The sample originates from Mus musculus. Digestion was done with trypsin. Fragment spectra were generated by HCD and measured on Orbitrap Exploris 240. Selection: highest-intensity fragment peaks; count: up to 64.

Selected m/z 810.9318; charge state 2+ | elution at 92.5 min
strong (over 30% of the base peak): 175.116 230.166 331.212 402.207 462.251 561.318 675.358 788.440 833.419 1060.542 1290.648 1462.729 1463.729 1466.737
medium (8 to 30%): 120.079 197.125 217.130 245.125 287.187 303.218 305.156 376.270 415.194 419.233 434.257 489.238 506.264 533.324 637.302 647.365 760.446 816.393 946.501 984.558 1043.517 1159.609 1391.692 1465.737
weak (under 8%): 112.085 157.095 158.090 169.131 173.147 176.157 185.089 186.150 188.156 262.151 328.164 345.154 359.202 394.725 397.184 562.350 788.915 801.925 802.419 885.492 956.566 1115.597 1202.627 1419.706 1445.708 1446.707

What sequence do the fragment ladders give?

The 2+ precursor ion, m/z 810.9318, has neutral mass 1619.849 Da.

Take water plus a proton (19.018) as the start and read the y series from the C-terminus:
y1 175.116: +156.098 = R
y3 419.233: +244.117 = a gap that may be F + P, or L/I + M (this step gives no order)
y4 506.264: +87.031 = S
y5 637.302: +131.038 = M
y7 833.419: +196.117 = a gap that may be P + V (this step gives no order)
y8 946.501: +113.082 = L/I
y9 1060.542: +114.041 = N
y10 1159.609: +99.067 = V
y11 1290.648: +131.039 = M
What remains between the final y ion and the whole peptide (MH+)? 330.21 = T with the terminal +229.16

The b ions, taken from the N-terminus, build up from a proton (1.007):
b1 331.212: +330.205 = T with the terminal +229.16
b2 462.251: +131.039 = M
b3 561.318: +99.067 = V
b4 675.358: +114.040 = N
b5 788.440: +113.082 = L/I
b6 885.492: +97.052 = P
b7 984.558: +99.066 = V
b8 1115.597: +131.039 = M
b9 1202.627: +87.030 = S
Step from the last b ion to MH+ less water: 400.22 = an unread stretch

What the steps support is (tmt)-TMVNLPVMS[gap 244.117]R; they leave the rest open. Each L may be isoleucine.

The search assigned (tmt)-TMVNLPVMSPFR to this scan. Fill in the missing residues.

- PF: calculated 244.121, observed 244.117
The whole peptide comes to 1619.873 Da, against 1619.849 measured.

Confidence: very strong
Ions assigned: immonium R-NH3 = 112.085, immonium F = 120.079, int(SP-CO) = 157.095, y_1-NH3 = 158.090, int(PV-CO) = 169.131, y_1 = 175.116, int(SP) = 185.089, int(PV) = 197.125, int(PF-CO) = 217.130, tag ion = 230.166, int(PF) = 245.125, a_1 = 303.218, y_2-NH3 = 305.156, int(PVM) = 328.164, b_1 = 331.212, int(MVN) = 345.154, y_3-NH3 = 402.207, int(PVMS) = 415.194, y_3 = 419.233, a_2 = 434.257, b_2 = 462.251, y_4-NH3 = 489.238, y_4 = 506.264, a_3 = 533.324, b_3 = 561.318, y_5 = 637.302, a_4 = 647.365, b_4 = 675.358, a_5 = 760.446, b_5 = 788.440, precursor-H2O++ = 801.925, precursor-NH3++ = 802.419, y_7-NH3 = 816.393, y_7 = 833.419, b_6 = 885.492, y_8 = 946.501, a_7 = 956.566, b_7 = 984.558, y_9-NH3 = 1043.517, y_9 = 1060.542, b_8 = 1115.597, y_10 = 1159.609, b_9 = 1202.627, y_11 = 1290.648